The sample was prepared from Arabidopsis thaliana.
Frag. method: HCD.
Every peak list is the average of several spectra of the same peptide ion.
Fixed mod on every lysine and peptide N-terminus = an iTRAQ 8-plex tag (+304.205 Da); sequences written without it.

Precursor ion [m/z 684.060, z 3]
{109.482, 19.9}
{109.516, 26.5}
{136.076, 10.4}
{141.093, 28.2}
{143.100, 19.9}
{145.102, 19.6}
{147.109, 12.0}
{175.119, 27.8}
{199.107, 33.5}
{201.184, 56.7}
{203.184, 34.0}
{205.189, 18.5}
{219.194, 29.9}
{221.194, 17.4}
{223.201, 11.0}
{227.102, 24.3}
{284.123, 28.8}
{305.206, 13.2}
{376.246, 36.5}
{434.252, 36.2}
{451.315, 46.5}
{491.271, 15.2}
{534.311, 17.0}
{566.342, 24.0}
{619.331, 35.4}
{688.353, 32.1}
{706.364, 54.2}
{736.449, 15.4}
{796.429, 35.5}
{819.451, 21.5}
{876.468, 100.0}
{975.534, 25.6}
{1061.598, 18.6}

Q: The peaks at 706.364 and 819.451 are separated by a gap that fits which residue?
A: The gap equals 113.087 and corresponds to leucine or isoleucine (L/I), which has a residue mass of 113.084.

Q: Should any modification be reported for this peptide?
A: Modifications to report: none.

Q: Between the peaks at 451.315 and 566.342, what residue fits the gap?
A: Observed difference: 115.027. Matching residue: aspartate (D). Residue mass: 115.027.

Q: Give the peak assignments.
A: 451.315 (y1 +K), 566.342 (y2 +D), 736.449 (y4 +GI), 434.252 (b1 +E), 491.271 (b2 +G), 619.331 (b3 +Q), 706.364 (b4 +S), 819.451 (b5 +I), 876.468 (b6 +G), 975.534 (b7 +V), 688.353 (b4-H2O), 199.107 (int PE-CO), 227.102 (int PE), 284.123 (int PEG), 305.206 (intact tag)

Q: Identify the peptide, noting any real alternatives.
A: EGQSIGVIPEGIDK
Match confidence: secure, 99%